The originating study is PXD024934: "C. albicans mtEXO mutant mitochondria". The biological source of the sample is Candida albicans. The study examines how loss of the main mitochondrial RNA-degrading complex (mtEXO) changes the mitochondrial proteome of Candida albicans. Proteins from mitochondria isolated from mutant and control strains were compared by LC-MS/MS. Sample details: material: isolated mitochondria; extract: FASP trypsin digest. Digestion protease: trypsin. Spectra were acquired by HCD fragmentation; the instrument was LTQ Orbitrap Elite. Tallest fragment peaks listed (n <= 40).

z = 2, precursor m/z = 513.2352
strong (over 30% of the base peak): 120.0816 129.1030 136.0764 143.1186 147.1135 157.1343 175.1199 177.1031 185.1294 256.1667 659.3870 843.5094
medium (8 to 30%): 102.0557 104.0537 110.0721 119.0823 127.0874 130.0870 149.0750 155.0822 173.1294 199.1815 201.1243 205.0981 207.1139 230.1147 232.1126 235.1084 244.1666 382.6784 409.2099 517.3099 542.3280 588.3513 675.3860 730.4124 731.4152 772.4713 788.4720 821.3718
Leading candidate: GFGPEEFDK
Confidence in the match: 99%
Other contenders: none close
Precursor error: +5.5 ppm
Order not shown by the fragments: G1-F2, P4-E6, F7-D8
Peaks accounted for:
Imm-E 102.0557
Imm-F 120.0816
y1-H2O 129.1030
y1-NH3 130.0870
y1 147.1135
a2 177.1031
b2 205.0981
y6++ 382.6784
y3 409.2099
y7 821.3718